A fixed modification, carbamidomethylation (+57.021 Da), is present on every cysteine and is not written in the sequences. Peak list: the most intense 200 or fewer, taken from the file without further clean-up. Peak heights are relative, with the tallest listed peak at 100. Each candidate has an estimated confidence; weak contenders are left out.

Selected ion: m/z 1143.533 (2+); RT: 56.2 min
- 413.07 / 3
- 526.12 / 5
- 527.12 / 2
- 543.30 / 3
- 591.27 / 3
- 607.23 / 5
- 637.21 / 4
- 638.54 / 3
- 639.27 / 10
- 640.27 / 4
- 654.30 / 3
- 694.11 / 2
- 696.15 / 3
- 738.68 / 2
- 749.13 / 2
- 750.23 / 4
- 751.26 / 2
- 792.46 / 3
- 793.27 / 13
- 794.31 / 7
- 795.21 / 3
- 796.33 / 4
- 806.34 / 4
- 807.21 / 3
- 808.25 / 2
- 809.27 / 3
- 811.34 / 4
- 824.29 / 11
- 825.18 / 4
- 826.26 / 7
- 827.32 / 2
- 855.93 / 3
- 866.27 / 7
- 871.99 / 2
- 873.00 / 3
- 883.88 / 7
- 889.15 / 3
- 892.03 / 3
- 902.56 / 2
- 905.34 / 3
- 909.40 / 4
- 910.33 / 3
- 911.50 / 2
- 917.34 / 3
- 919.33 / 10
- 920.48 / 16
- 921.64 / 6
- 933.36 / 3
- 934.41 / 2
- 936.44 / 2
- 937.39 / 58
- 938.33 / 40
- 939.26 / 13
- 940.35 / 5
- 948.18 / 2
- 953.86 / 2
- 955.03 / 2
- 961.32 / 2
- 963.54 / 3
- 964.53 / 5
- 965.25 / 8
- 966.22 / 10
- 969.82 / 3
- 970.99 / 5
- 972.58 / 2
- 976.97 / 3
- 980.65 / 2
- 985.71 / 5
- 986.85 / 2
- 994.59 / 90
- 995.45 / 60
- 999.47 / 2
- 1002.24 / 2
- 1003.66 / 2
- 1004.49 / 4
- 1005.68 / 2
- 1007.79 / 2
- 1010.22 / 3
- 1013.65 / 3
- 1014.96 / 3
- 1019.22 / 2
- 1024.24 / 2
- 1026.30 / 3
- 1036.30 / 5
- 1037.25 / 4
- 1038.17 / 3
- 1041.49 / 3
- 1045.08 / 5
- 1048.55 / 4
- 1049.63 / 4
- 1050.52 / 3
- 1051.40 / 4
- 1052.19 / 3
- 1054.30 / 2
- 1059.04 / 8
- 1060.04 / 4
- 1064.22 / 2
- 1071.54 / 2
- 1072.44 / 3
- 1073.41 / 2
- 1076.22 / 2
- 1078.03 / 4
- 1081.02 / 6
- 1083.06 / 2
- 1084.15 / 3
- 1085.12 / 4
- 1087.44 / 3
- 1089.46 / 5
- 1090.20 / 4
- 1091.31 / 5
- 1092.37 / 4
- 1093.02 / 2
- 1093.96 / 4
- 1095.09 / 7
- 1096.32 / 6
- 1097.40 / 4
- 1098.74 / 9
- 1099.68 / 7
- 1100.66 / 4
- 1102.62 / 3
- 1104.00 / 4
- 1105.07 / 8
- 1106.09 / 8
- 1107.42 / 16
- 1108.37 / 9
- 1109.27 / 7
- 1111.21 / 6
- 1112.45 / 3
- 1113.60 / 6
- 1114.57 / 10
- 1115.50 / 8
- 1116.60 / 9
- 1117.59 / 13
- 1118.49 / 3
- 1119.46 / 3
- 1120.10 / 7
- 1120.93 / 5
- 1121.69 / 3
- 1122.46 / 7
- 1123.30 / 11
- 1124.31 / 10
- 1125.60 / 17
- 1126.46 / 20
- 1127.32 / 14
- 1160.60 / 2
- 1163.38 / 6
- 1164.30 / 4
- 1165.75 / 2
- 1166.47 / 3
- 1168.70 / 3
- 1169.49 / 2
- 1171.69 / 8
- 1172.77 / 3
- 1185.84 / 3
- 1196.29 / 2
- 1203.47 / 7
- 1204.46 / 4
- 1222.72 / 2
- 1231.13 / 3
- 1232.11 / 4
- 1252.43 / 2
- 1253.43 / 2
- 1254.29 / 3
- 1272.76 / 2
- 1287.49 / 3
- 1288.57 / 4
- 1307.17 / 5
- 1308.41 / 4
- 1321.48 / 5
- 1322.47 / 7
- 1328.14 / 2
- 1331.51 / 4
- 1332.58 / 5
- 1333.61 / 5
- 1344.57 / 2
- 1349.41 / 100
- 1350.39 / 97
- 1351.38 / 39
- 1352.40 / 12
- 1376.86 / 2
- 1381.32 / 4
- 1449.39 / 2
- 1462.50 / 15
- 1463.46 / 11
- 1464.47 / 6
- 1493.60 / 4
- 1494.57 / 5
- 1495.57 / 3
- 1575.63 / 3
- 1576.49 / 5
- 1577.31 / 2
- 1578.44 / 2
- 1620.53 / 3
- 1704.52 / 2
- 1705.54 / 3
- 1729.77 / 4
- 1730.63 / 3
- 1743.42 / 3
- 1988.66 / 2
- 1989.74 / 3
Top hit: GLQPGEELLPESAGDGEAEMTR
Posterior probability: 90%
Chemical formula: C94H152N26O38S; Calculated mass: 2285.0482 Da; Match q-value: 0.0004; Precursor neutral mass: 2285.051 Da; Residues the ladder does not order: G1-Q3, P4-E7, G14-D15, G16-E17, A18-R22
Annotated peaks:
y5	607.23
b7-17	694.11
y7	793.27
y7 13C	794.31
a8	796.33
b8-18	806.34
b8	824.29
b8 13C	825.18
a9	909.40
b9-18	919.33
b9-17	920.48
b9-17 13C	921.64
b9	937.39
b9 13C	938.33
y9-17	948.18
y9	965.25
y19(2+)	994.59
y10	1036.30
y10 13C	1037.25
y11	1123.30
y11 13C	1124.31
y12	1252.43
b13	1321.48
y13	1349.41
y13 13C	1350.39
y14	1462.50
y14 13C	1463.46
b15	1493.60
y15	1575.63

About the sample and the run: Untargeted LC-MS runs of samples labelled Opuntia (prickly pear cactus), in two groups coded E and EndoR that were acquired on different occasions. Proteins were cut into peptides with trypsin. Fragmentation: CID. Fragment tolerance: 0.5 m/z.